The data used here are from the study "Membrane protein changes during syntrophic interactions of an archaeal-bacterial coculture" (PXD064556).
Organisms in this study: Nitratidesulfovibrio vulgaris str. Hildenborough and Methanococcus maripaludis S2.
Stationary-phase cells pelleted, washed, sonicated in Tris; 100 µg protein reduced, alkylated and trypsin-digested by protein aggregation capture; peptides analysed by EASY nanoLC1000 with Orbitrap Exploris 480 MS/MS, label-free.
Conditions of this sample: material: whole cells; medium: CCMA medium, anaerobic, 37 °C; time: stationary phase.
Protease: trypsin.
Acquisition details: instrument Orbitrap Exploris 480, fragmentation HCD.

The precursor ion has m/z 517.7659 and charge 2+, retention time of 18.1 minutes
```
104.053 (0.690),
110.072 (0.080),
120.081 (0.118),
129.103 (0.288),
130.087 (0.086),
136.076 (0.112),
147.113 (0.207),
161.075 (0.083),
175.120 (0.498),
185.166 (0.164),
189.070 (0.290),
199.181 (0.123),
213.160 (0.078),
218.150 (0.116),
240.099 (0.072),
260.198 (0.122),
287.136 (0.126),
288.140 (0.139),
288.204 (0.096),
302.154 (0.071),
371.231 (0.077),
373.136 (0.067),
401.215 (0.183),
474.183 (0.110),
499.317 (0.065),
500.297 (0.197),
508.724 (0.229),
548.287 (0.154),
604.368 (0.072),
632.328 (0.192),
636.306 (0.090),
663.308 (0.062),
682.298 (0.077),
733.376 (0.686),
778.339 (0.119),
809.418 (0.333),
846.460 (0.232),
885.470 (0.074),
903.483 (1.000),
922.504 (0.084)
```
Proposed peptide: MGLTNEEIK
Confidence in the match: very strong, 99%
PTMs: none | Chemical formula: C43H75N11O16S | Theoretical neutral mass: 1033.5114 Da | Mass error: +5.6 ppm | Matched intensity: 56% | Backbone bonds with an ion: 6 of 8 | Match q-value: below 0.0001 | Source protein: Uncharacterized protein (MMP0448, Q6M025) | Location: 31-39 | Taxon: Methanococcus maripaludis | Observed mass: 1033.517 Da
Fragment matches:
imm(M)	104.053
y1-H2O	129.103
y1-NH3	130.087
y1	147.113
a2	161.075
b2	189.070
y2	260.198
b3	302.154
y3-H2O	371.231
int. NEE	373.136
int. TNEE	474.183
y5	632.328
y6	733.376
y7	846.460
y8-H2O	885.470
y8	903.483